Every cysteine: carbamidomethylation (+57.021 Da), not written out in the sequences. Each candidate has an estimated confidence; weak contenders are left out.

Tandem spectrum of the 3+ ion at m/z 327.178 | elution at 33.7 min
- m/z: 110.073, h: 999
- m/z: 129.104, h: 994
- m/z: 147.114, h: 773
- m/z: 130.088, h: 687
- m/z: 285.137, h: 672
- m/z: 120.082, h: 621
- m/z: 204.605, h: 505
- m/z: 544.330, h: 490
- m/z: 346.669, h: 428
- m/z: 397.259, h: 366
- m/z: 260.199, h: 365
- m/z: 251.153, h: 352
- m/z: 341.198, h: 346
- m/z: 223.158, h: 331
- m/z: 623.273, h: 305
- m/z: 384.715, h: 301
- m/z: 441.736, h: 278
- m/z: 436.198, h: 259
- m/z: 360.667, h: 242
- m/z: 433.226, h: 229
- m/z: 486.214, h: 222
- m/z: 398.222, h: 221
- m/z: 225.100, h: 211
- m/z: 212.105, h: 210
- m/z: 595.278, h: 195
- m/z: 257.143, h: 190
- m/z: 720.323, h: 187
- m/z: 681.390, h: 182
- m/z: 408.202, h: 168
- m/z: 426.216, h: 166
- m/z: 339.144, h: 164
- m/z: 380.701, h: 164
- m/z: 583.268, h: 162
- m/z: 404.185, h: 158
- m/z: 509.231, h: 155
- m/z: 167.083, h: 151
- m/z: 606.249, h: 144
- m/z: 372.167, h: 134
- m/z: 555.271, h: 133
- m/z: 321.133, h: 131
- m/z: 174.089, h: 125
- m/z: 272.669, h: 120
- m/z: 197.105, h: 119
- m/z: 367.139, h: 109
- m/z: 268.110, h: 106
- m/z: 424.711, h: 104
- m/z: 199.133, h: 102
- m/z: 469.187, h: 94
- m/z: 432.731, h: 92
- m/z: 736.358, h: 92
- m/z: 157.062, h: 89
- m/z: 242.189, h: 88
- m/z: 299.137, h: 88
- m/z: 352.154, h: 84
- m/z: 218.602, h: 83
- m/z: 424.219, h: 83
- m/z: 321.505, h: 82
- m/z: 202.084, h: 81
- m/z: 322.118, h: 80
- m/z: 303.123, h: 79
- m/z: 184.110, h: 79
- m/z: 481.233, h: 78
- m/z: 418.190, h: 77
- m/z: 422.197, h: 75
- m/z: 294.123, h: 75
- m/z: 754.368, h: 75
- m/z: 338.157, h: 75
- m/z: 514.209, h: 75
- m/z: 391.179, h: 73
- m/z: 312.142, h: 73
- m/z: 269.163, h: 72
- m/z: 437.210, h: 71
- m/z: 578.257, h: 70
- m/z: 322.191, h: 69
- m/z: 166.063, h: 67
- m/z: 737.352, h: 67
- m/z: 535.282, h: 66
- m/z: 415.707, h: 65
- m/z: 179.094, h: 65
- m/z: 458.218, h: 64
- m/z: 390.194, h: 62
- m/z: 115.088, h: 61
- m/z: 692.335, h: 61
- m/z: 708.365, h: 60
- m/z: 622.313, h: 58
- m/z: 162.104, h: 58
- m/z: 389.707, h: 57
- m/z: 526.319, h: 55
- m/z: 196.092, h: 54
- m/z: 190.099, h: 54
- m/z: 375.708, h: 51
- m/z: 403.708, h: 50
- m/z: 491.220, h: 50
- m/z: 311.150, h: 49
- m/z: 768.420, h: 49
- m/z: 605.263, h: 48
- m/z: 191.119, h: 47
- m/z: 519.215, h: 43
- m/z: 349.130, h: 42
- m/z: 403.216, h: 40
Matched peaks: 147.11 = y1 +K; 260.20 = y2 +I; 397.26 = y3 +H; 199.13 = y3(2+); 544.33 = y4 +F; 272.67 = y4(2+); 681.39 = y5 +H; 341.20 = y5(2+); 768.42 = y6 +S; 384.72 = y6(2+); 441.74 = y7(2+) +N; 212.11 = b2 +PN; 299.14 = b3 +S; 436.20 = b4 +H; 218.60 = b4(2+); 583.27 = b5 +F; 720.32 = b6 +H; 360.67 = b6(2+); 129.10 = y1-18; 130.09 = y1-17; 242.19 = y2-18; 526.32 = y4-18; 375.71 = y6-18(2+); 432.73 = y7-18(2+); 433.23 = y7-17(2+); 418.19 = b4-18; 352.15 = b6-17(2+); 408.20 = b7-18(2+); 184.11 = a2; 555.27 = a5; 692.34 = a6; 321.51 = precursor-17(3+); 174.09 = int(NS-28); 197.11 = int(SH-28); 202.08 = int(NS); 223.16 = int(HI-28); 225.10 = int(SH); 251.15 = int(HI); 257.14 = int(HF-28); 285.14 = int(HF); 321.13 = int(NSH-18); 339.14 = int(NSH); 372.17 = int(SHF); 398.22 = int(FHI); 422.20 = int(HFH); 486.21 = int(NSHF); 509.23 = int(SHFH); 535.28 = int(HFHI); 110.07 = imm H; 120.08 = imm F
Proposed peptide: PNSHFHIK
Reliability: almost certain, 99%
PTMs: none
Elemental formula: C45H66N14O11
Bond coverage: 7 of 7
Taxon: Homo sapiens

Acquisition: Species sampled: Homo sapiens. Tandem mass spectra were obtained by HCD.